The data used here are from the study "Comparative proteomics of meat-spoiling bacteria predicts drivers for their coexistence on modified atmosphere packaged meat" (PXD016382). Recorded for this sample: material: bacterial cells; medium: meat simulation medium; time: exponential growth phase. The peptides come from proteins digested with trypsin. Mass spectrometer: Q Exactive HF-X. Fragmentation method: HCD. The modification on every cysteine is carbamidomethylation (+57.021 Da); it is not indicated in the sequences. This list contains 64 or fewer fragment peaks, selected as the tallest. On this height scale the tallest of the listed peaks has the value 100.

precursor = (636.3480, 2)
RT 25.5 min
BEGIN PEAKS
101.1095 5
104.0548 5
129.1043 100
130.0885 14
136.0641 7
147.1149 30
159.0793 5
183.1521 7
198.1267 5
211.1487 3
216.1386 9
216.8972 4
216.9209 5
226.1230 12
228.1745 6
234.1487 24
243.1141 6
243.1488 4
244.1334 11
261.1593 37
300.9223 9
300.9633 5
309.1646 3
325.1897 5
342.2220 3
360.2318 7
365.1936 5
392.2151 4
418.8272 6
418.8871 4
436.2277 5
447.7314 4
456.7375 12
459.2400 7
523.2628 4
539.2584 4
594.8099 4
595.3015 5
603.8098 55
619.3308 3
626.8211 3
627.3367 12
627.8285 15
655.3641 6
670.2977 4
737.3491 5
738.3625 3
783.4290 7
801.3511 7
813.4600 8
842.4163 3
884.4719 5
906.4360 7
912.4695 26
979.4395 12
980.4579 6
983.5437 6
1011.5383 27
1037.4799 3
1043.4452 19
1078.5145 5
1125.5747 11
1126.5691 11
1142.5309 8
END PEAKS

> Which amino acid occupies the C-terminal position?
Lysine (K).

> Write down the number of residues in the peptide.
Number of residues: 12.

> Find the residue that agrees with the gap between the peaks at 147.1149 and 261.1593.
They sit 114.0444 apart, and that matches asparagine (N) (residue mass 114.0429).

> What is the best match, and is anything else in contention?
1. TGSGRPVQEVNK	99%

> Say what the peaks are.
| m/z | ion |
|---|---|
| 147.1149 | y1 |
| 261.1593 | y2 |
| 360.2318 | y3 |
| 813.4600 | y7 |
| 159.0793 | b2 |
| 459.2400 | b5 |
| 655.3641 | b7 |
| 783.4290 | b8 |
| 392.2151 | b8++ |
| 912.4695 | b9 |
| 456.7375 | b9++ |
| 1011.5383 | b10 |
| 1125.5747 | b11 |
| 129.1043 | y1-H2O |
| 130.0885 | y1-NH3 |
| 243.1488 | y2-H2O |
| 244.1334 | y2-NH3 |
| 342.2220 | y3-H2O |
| 447.7314 | b9-H2O++ |
| 884.4719 | a9 |
| 983.5437 | a10 |
| 627.3367 | prec-H2O++ |
| 627.8285 | prec-NH3++ |
| 325.1897 | internal PVQ |
| 101.1095 | Imm-K |
| 1126.5691 | b11 13C |

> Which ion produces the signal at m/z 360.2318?
That peak, m/z 360.2318, is y3: the last 3 residues (VNK), charge 1+.

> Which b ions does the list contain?
b2, b5, b7, b8, b9, b10 and b11.

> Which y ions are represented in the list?
y1, y2, y3 and y7.

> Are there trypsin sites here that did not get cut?
No missed sites.